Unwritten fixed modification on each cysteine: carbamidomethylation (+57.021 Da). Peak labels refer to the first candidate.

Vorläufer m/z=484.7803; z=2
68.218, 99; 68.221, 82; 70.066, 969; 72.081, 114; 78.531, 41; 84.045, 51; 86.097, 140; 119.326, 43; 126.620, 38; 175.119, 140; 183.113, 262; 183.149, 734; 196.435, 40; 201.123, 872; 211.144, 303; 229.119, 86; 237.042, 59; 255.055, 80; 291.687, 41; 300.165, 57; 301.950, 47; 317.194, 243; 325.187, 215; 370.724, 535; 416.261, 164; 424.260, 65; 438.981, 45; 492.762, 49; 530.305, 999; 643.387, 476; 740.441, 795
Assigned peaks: 70.07 imm P, 72.08 imm V, 84.05 imm E-H2O, 86.10 imm L/I, 175.12 y1, 183.15 int PL-CO, 201.12 a2, 211.14 int PL, 229.12 b2, 300.17 y3-NH3, 317.19 y3, 325.19 int PLN, 370.72 y7(2+), 416.26 y4, 530.31 y5, 643.39 y6, 740.44 y7
Best match: EVPLNVAAR
Certainty: firm
PTMs: none
Calculated mass: 967.5451 Da
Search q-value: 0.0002
Precursor neutral mass: 967.546 Da
Order taken from the database: E1-V2

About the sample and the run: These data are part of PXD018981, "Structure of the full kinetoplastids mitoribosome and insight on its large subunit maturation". The study covers Leishmania tarentolae and Trypanosoma cruzi cruzi. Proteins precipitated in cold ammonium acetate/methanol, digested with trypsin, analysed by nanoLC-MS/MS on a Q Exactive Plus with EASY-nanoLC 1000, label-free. Digestion protease: trypsin.